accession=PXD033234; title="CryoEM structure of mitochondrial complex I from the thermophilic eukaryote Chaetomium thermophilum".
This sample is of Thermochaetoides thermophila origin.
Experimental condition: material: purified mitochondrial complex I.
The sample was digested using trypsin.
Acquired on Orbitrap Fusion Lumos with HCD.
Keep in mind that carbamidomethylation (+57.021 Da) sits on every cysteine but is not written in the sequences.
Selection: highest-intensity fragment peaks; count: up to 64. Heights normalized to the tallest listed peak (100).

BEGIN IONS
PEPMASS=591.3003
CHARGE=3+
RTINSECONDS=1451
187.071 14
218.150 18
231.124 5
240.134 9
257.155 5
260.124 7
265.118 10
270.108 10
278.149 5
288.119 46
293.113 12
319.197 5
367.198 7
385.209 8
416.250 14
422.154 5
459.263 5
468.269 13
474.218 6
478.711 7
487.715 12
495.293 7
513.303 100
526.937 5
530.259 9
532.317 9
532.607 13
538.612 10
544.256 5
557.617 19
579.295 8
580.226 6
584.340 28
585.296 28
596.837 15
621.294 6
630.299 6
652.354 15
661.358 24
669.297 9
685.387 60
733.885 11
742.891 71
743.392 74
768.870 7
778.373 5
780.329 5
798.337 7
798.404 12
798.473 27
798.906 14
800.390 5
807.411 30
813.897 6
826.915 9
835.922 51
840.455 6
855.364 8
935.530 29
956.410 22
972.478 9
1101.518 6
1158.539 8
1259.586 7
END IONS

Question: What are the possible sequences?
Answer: TGEYEEKHLTAPPTAK - 99%

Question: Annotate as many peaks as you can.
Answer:
int GE	187.071
y_2	218.150
y_5 2+	257.155
a_3	260.124
int EY-CO	265.118
b_3-H2O	270.108
b_3	288.119
int EY	293.113
y_3	319.197
int TAPP	367.198
y_4	416.250
int EYE	422.154
y_9-H2O 2+	459.263
y_9 2+	468.269
b_8-H2O 2+	478.711
b_8 2+	487.715
y_5-H2O	495.293
y_5	513.303
y_10 2+	532.317
y_14 3+	538.612
b_9 2+	544.256
y_15 3+	557.617
b_5	580.226
y_6	584.340
precursor-H2O 3+	585.296
y_11 2+	596.837
b_11-H2O 2+	621.294
b_11 2+	630.299
y_12-H2O 2+	652.354
y_12 2+	661.358
y_7	685.387
y_13-H2O 2+	733.885
y_13 2+	742.891
y_13 2+ isotope	743.392
b_14-H2O 2+	768.870
y_14-H2O 2+	798.404
y_8	798.473
y_14-H2O 2+ isotope	798.906
y_14 2+	807.411
y_15-H2O 2+	826.915
y_15 2+	835.922
y_9	935.530
b_8-H2O	956.410
b_11	1259.586